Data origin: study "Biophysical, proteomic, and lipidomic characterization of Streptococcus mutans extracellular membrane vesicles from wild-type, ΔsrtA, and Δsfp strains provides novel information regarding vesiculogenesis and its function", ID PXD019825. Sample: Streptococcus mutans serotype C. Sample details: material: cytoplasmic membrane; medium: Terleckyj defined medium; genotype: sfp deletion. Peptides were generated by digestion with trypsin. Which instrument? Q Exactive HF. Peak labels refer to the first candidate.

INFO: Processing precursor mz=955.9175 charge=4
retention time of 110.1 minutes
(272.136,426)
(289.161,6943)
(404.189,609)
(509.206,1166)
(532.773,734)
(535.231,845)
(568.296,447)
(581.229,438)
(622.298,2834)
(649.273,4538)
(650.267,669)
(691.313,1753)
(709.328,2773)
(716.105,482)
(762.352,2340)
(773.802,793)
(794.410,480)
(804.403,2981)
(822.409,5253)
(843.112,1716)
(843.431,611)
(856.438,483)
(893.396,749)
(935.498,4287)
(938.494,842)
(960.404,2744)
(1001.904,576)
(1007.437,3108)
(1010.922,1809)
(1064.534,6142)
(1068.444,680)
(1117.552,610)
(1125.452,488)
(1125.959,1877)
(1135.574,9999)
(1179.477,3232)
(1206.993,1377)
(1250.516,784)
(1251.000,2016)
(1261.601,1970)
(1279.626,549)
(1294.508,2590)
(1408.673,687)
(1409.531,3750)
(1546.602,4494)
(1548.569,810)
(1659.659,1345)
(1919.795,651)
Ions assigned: 272.136 y2-NH3+ | 289.161 y2+ | 404.189 y3+ | 509.206 b5+ | 532.773 b10++ | 535.231 y4+ | 568.296 b11++ | 622.298 b6+ | 649.273 y5+ | 691.313 b7-H2O+ | 709.328 b7+ | 762.352 y6+ | 773.802 y13++ | 794.410 a8+ | 804.403 b8-H2O+ | 822.409 b8+ | 893.396 y7+ | 935.498 b9+ | 960.404 y16++ | 1001.904 y17-H2O++ | 1007.437 y8+ | 1010.922 y17++ | 1064.534 b10+ | 1068.444 y18++ | 1117.552 b11-H2O+ | 1125.452 y19++ | 1135.574 b11+ | 1179.477 y10+ | 1206.993 y20++ | 1250.516 y21++ | 1294.508 y11+ | 1408.673 b13+ | 1409.531 y12+ | 1546.602 y13+ | 1659.659 y14+ | 1919.795 y16+
Possible sequences:
1) AANDHLSILEAWSYNDTPYLHDDGDNMINMDNR (99%)
Formula: C162H238N46O58S2 | Bonds covered: 25 of 32 | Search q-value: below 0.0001 | Protein match: Glucosyltransferase-SI (gtfC, P13470) | Residues: 506-538 | Protein's organism: Streptococcus mutans | Measured neutral mass: 3819.641 Da | Residues the ladder does not order: A1-H5, P18-Y19, G24-D25, N32-R33